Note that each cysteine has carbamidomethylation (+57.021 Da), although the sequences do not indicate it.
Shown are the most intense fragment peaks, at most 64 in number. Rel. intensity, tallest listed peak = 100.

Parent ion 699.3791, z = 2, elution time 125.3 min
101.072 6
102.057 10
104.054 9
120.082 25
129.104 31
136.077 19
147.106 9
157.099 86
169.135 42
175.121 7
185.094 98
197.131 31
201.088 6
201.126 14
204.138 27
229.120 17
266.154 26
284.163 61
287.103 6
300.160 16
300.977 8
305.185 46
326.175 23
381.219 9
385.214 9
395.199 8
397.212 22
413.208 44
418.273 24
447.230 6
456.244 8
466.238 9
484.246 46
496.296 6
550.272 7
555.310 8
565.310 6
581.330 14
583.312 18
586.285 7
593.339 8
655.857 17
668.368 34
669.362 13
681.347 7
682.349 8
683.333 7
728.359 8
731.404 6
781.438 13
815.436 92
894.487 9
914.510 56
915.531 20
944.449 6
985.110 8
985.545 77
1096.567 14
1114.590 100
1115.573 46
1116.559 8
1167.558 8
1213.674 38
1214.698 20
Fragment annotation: 102.06: immonium E, 120.08: immonium F, 129.10: y1-18, 136.08: immonium Y, 157.10: a2, 169.14: int(PV-28), 185.09: b2, 197.13: int(PV), 201.09: int(EA), 201.13: int(VE-28), 204.14: y2, 229.12: int(VE), 266.15: b3-18, 284.16: b3, 300.16: int(VEA), 305.19: y3, 326.18: y6-17(2+), 385.21: a4, 395.20: b4-18, 397.21: int(PVEA), 413.21: b4, 418.27: y4, 447.23: int(EAVF), 466.24: b5-18, 484.25: b5, 565.31: b6-18, 581.33: y5, 583.31: b6, 655.86: y12(2+), 668.37: y6, 815.44: y7, 914.51: y8, 985.55: y9, 1096.57: y10-18, 1114.59: y10, 1213.67: y11
Candidates, best first:
1) SPVEAVFSYLTGK (prob. 99%)
Modified residues: none
Theoretical neutral mass: 1396.7238 Da
Backbone bonds with an ion: 11 of 12
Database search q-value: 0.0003
Measured neutral mass: 1396.744 Da
Cleavage: one end was not made by the enzyme
Residues whose order the peaks leave open: G12-K13

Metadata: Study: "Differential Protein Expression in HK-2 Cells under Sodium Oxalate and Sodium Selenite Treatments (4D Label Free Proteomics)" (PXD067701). The sample analysed here came from Homo sapiens. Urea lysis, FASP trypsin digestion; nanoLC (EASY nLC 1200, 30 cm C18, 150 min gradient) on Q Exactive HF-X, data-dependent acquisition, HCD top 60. Conditions of this sample: strain: HK-2; material: cells; treatment: sodium oxalate. For digestion, trypsin was used. The experiment used HCD for fragmentation.